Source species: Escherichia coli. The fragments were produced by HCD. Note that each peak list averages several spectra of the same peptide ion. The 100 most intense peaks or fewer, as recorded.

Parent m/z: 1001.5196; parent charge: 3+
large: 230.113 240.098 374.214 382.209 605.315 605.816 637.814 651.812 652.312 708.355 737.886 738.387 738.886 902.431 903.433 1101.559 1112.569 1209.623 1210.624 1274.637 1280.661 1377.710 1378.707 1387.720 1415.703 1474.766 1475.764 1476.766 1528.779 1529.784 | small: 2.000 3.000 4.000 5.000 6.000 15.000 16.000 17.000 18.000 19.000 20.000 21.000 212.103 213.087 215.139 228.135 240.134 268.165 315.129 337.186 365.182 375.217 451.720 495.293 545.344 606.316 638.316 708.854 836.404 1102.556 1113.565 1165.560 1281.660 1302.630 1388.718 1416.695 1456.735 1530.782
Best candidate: PIGNLGNNVN[+0.9840]GNHLIPPAPPLPSQTDGAAR (0.55); PIGNLGNNVNGN[+0.9840]HLIPPAPPLPSQTDGAAR (0.15); PIGNLGN[+0.9840]NVNGNHLIPPAPPLPSQTDGAAR (0.10); PIGNLGNN[+0.9840]VNGNHLIPPAPPLPSQTDGAAR (0.10)
Positional isomers that this scan does not fully resolve.
Identified fragments for the first candidate: int(QT-H2O) at 212.103, int(NL) at 228.135, int(QT) at 230.113, b3 at 268.165, int(DGAA) at 315.129, b4-NH3 at 365.182, y4 at 374.214, y4 iso1 at 375.217, b4 at 382.209, y9 2+ at 451.720, b5 at 495.293, y12 2+ at 605.315, y12 2+ iso1 at 605.816, y12 2+ iso2 at 606.316, b13 2+ at 651.812, b13 2+ iso1 at 652.312, b14 2+ at 708.355, b14 2+ iso1 at 708.854, y15 2+ at 737.886, y15 2+ iso1 at 738.387, y15 2+ iso2 at 738.886, y9 at 902.431, y9 iso1 at 903.433, y11 at 1112.569, y11 iso1 at 1113.565, b12 at 1165.560, y12 at 1209.623, y12 iso1 at 1210.624, y13 at 1280.661, y13 iso1 at 1281.660, y14 at 1377.710, y14 iso1 at 1378.707, a14 at 1387.720, a14 iso1 at 1388.718, b14 at 1415.703, b14 iso1 at 1416.695, y15 at 1474.766, y15 iso1 at 1475.764, y15 iso2 at 1476.766, b15 at 1528.779, b15 iso1 at 1529.784, b15 iso2 at 1530.782